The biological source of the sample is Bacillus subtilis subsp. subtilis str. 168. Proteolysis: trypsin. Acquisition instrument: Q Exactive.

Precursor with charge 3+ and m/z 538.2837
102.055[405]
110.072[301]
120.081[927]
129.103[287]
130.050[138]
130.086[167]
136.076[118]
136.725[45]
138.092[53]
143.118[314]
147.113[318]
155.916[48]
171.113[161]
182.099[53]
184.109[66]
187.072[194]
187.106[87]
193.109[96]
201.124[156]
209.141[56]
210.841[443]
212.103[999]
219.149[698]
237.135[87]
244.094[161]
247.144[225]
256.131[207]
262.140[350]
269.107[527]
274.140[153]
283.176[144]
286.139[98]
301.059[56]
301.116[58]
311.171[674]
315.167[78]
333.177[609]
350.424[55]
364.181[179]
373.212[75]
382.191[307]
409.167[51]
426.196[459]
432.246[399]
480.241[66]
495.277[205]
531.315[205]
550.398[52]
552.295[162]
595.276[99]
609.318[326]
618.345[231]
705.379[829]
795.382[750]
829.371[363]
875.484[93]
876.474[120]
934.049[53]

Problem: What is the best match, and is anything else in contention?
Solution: HMLIGGEGLSSVVADK, confident

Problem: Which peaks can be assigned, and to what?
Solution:
705.38: y7
795.38: b8
333.18: y3
269.11: b2
102.06: immonium E
432.25: y4
262.14: y2
609.32: b6
147.11: y1
143.12: internal IG-CO
382.19: b3
110.07: immonium H
129.10: y1-H2O
618.35: y6
256.13: internal SSV-H2O
495.28: b4
531.32: y5
187.07: internal GE
364.18: b3-H2O
130.09: y1-NH3
552.30: b5
171.11: internal IG
244.09: internal GGE
201.12: internal LS
274.14: internal SSV
286.14: internal VAD
875.48: y9
187.11: internal SV
315.17: y3-H2O
301.12: internal GGEG

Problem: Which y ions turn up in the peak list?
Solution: y1, y2, y3, y4, y5, y6, y7 and y9.